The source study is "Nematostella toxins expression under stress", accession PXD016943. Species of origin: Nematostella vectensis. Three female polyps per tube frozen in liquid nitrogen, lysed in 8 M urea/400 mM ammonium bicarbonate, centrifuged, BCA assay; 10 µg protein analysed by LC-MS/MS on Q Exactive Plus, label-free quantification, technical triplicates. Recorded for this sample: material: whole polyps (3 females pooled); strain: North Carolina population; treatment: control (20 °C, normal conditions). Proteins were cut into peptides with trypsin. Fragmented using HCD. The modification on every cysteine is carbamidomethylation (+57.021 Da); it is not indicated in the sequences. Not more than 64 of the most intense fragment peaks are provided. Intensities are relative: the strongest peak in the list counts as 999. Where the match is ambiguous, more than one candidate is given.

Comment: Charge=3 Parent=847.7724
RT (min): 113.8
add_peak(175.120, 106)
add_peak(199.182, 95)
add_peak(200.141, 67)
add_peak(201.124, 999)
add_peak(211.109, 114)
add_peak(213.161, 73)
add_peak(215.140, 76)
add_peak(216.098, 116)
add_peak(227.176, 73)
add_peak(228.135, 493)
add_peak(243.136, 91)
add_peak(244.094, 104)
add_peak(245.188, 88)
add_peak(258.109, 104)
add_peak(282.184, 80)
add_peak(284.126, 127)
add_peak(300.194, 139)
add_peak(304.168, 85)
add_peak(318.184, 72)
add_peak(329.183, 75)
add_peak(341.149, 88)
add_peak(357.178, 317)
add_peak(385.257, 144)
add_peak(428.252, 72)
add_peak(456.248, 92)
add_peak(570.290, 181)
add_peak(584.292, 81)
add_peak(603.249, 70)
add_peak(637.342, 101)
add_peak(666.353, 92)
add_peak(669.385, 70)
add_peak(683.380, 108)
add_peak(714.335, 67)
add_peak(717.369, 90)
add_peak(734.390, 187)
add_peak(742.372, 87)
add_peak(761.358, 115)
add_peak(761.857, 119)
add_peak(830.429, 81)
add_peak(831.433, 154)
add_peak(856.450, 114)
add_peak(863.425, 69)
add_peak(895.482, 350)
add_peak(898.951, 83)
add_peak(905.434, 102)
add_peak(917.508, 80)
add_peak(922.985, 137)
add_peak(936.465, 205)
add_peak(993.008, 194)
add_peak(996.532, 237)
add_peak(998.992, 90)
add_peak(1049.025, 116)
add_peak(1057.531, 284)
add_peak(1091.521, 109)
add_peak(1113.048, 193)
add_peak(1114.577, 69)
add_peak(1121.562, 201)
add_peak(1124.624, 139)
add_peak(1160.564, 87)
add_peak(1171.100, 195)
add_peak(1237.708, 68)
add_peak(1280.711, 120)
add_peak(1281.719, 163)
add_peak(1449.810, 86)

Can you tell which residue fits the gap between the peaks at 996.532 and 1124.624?
The difference is 128.092, which corresponds to lysine (K), residue mass 128.095.

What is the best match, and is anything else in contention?
TVVQELCDMDLLKTPEHFPIR
Est. probability: 99%

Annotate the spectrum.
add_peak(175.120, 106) [y(1)]
add_peak(199.182, 95) [LL-CO internal]
add_peak(200.141, 67) [VQ-CO internal]
add_peak(201.124, 999) [b(2)]
add_peak(211.109, 114) [none]
add_peak(213.161, 73) [none]
add_peak(215.140, 76) [EL-CO internal]
add_peak(216.098, 116) [none]
add_peak(227.176, 73) [LL internal]
add_peak(228.135, 493) [VQ internal]
add_peak(243.136, 91) [EL internal]
add_peak(244.094, 104) [none]
add_peak(245.188, 88) [none]
add_peak(258.109, 104) [QE internal]
add_peak(282.184, 80) [b(3)-H2O]
add_peak(284.126, 127) [none]
add_peak(300.194, 139) [b(3)]
add_peak(304.168, 85) [none]
add_peak(318.184, 72) [none]
add_peak(329.183, 75) [none]
add_peak(341.149, 88) [none]
add_peak(357.178, 317) [VQE internal]
add_peak(385.257, 144) [y(3)]
add_peak(428.252, 72) [b(4)]
add_peak(456.248, 92) [VVQE internal]
add_peak(570.290, 181) [none]
add_peak(584.292, 81) [none]
add_peak(603.249, 70) [none]
add_peak(637.342, 101) [none]
add_peak(666.353, 92) [none]
add_peak(669.385, 70) [y(5)]
add_peak(683.380, 108) [none]
add_peak(714.335, 67) [none]
add_peak(717.369, 90) [none]
add_peak(734.390, 187) [none]
add_peak(742.372, 87) [none]
add_peak(761.358, 115) [none]
add_peak(761.857, 119) [none]
add_peak(830.429, 81) [none]
add_peak(831.433, 154) [none]
add_peak(856.450, 114) [y(14)++]
add_peak(863.425, 69) [none]
add_peak(895.482, 350) [y(7)]
add_peak(898.951, 83) [none]
add_peak(905.434, 102) [none]
add_peak(917.508, 80) [none]
add_peak(922.985, 137) [none]
add_peak(936.465, 205) [y(15)++]
add_peak(993.008, 194) [y(16)++]
add_peak(996.532, 237) [y(8)]
add_peak(998.992, 90) [none]
add_peak(1049.025, 116) [y(17)-NH3++]
add_peak(1057.531, 284) [y(17)++]
add_peak(1091.521, 109) [none]
add_peak(1113.048, 193) [y(18)-NH3++]
add_peak(1114.577, 69) [none]
add_peak(1121.562, 201) [y(18)++]
add_peak(1124.624, 139) [y(9)]
add_peak(1160.564, 87) [none]
add_peak(1171.100, 195) [y(19)++]
add_peak(1237.708, 68) [y(10)]
add_peak(1280.711, 120) [none]
add_peak(1281.719, 163) [none]
add_peak(1449.810, 86) [none]

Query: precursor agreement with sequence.
The theoretical value, m/z 847.7662, yields a relative error of +7.3 ppm.

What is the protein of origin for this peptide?
Vitellogenin (NEMVEDRAFT_v1g205229, A7S177), residues 493 to 513.

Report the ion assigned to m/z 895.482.
The ion y(7) accounts for m/z 895.482: the last 7 residues (PEHFPIR), charge 1+.